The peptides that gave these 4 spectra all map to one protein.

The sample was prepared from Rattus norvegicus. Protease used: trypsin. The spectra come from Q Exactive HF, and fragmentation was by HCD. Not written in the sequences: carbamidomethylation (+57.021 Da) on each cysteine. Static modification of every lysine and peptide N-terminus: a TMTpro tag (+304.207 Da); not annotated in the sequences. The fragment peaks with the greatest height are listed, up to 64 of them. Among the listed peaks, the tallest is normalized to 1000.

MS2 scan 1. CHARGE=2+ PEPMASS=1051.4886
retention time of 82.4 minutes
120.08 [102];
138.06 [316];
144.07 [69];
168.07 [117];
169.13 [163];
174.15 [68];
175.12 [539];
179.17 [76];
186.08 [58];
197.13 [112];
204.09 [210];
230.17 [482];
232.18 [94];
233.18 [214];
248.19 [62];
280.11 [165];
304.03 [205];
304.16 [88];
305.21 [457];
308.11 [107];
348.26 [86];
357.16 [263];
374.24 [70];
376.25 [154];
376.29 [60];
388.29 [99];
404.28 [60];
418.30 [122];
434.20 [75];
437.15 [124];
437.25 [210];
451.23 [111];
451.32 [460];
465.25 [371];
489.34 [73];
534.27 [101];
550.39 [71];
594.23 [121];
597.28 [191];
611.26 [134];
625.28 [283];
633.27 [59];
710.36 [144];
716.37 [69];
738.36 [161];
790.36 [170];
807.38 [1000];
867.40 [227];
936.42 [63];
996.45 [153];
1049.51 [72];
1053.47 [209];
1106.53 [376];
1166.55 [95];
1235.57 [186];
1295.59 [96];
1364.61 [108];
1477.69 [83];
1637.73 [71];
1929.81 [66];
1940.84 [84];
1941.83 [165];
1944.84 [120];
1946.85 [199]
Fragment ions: 175.12 = y1 +R, 304.16 = y2 +E, 451.23 = y3 +F, 611.26 = y4 +C, 807.38 = y6 +PV, 936.42 = y7 +E, 1049.51 = y8 +L, 1106.53 = y9 +G, 1235.57 = y10 +E, 1364.61 = y11 +E, 1477.69 = y12 +L, 1637.73 = y13 +C, 465.25 = b1 +C, 625.28 = b2 +C, 738.36 = b3 +L, 867.40 = b4 +E, 996.45 = b5 +E, 1053.47 = b6 +G, 1166.55 = b7 +L, 1295.59 = b8 +E, 434.20 = y3-NH3, 594.23 = y4-NH3, 790.36 = y6-NH3, 437.25 = a1, 597.28 = a2, 710.36 = a3, 169.13 = internal PV-CO, 197.13 = internal PV, 280.11 = internal CF-CO, 308.11 = internal CF, 357.16 = internal PVC, 437.15 = internal CFE, 633.27 = internal PVCFE, 120.08 = immonium F, 305.21 = whole tag
Proposed sequence: CCLEEGLEPVCFER 0.99

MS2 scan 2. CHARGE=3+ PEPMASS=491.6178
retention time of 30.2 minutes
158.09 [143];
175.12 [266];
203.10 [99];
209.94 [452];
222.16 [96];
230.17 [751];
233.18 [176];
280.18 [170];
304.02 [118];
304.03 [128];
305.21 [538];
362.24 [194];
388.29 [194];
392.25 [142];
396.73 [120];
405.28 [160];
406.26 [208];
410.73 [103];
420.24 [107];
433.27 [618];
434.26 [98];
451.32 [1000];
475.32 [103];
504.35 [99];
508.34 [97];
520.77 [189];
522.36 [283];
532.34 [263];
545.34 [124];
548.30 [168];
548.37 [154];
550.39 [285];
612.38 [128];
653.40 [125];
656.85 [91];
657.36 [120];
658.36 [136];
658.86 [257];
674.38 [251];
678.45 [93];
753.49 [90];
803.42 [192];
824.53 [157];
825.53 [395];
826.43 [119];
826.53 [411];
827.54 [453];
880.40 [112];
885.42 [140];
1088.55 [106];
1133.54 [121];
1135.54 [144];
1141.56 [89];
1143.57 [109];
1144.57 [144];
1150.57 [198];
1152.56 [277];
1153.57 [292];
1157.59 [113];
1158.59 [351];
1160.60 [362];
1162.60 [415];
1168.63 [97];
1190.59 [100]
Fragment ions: 451.32 = y1 +K, 522.36 = y2 +A, 653.40 = y3 +M, 406.26 = b1 +T, 410.73 = b4 2+ +REE, 504.35 = y2-H2O, 545.34 = b2-NH3, 674.38 = b3-NH3, 803.42 = b4-NH3, 305.21 = whole tag
Proposed sequence: TREEMAK 0.95

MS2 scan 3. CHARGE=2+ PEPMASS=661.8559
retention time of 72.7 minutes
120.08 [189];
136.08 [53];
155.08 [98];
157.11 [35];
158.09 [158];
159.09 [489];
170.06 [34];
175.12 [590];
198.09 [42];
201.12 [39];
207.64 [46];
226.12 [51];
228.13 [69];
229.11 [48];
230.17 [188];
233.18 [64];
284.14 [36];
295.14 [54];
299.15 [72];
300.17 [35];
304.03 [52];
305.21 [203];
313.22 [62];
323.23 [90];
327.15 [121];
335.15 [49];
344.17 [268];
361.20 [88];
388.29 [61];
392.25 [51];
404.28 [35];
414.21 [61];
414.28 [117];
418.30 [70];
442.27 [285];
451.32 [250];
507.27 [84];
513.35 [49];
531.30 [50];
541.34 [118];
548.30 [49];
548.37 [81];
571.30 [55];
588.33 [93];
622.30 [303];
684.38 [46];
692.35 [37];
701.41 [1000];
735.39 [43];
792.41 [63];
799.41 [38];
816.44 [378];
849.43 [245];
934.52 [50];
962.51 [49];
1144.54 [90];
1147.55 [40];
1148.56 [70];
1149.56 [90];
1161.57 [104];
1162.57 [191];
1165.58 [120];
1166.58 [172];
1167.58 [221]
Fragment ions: 175.12 = y1 +R, 361.20 = y2 +W, 531.30 = y4 +GL, 588.33 = y5 +G, 701.41 = y6 +I, 816.44 = y7 +D, 392.25 = b1 +S, 507.27 = b2 +D, 622.30 = b3 +D, 735.39 = b4 +I, 792.41 = b5 +G, 849.43 = b6 +G, 962.51 = b7 +L, 157.11 = y1-H2O, 158.09 = y1-NH3, 344.17 = y2-NH3, 571.30 = y5-NH3, 684.38 = y6-NH3, 799.41 = y7-NH3, 934.52 = a7, 228.13 = internal IGG, 300.17 = internal LW, 414.21 = internal GGLW, 159.09 = immonium W, 305.21 = whole tag
Proposed sequence: SDDIGGLWR 0.99

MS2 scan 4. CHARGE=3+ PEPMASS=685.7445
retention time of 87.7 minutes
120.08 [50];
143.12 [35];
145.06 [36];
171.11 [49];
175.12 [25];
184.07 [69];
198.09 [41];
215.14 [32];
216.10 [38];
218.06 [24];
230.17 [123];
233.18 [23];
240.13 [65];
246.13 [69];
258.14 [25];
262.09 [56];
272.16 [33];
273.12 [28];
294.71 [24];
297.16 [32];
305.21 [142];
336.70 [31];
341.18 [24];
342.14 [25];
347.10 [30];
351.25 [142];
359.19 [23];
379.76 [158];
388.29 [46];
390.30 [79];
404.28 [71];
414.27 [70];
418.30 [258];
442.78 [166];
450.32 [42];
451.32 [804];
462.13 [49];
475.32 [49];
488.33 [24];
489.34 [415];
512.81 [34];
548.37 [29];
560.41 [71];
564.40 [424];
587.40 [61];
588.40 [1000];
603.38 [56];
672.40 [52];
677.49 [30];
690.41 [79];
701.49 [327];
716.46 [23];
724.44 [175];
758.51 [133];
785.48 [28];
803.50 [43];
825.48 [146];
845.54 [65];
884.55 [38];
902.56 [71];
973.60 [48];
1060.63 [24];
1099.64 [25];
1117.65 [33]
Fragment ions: 451.32 = y1 +K, 564.40 = y2 +I, 724.44 = y3 +C, 825.48 = y4 +T, 418.30 = b1 +I, 489.34 = b2 +A, 588.40 = b3 +V, 701.49 = b4 +I, 758.51 = b5 +G, 845.54 = b6 +S, 902.56 = b7 +G, 973.60 = b8 +A, 1060.63 = b9 +S, 1117.65 = b10 +G, 884.55 = b7-H2O, 1099.64 = b10-H2O, 390.30 = a1, 560.41 = a3, 143.12 = internal AV-CO, 145.06 = internal GS, 171.11 = internal AV, 198.09 = internal SGA-H2O, 215.14 = internal LT, 216.10 = internal SGA, 240.13 = internal IGS-H2O, 258.14 = internal IGS, 262.09 = internal TC, 272.16 = internal GLT, 273.12 = internal GSGA, 359.19 = internal SGLT, 305.21 = whole tag
Proposed sequence: IAVIGSGASGLTCIK 0.99

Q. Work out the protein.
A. Flavin-containing monooxygenase 5 (Fmo5, Q8K4C0).

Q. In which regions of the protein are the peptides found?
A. IAVIGSGASGLTCIK (6-20), CCLEEGLEPVCFER (21-34), SDDIGGLWR (35-43), TREEMAK (412-418).

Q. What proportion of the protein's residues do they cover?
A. Covered: 45 of 533 residues = 8%.